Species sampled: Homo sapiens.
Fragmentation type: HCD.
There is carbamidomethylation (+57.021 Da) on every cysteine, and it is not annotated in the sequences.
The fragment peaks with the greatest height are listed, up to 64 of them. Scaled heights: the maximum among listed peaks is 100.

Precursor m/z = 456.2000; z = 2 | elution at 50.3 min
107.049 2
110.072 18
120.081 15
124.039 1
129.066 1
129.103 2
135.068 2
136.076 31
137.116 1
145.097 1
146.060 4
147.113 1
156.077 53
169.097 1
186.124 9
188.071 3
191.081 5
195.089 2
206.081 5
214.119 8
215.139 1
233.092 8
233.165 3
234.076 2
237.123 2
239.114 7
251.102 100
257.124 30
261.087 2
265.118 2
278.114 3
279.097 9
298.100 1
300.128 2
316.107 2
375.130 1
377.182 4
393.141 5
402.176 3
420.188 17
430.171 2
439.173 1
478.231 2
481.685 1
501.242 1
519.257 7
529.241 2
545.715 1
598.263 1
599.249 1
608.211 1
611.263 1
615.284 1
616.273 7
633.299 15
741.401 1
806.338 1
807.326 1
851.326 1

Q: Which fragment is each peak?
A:
110.072 → imm. H
136.076 → imm. Y
156.077 → y1
186.124 → int NV-CO
214.119 → int NV
237.123 → int YT-CO
239.114 → y2-H2O
251.102 → a2
257.124 → y2
261.087 → b2-H2O
265.118 → int YT
278.114 → int YN
279.097 → b2
375.130 → b3-H2O
377.182 → int YNV
393.141 → b3
402.176 → y3-H2O
420.188 → y3
478.231 → int NVYT
501.242 → y4-H2O
519.257 → y4
615.284 → y5-H2O
616.273 → y5-NH3
633.299 → y5

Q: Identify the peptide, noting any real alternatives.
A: DYNVYTH (0.98)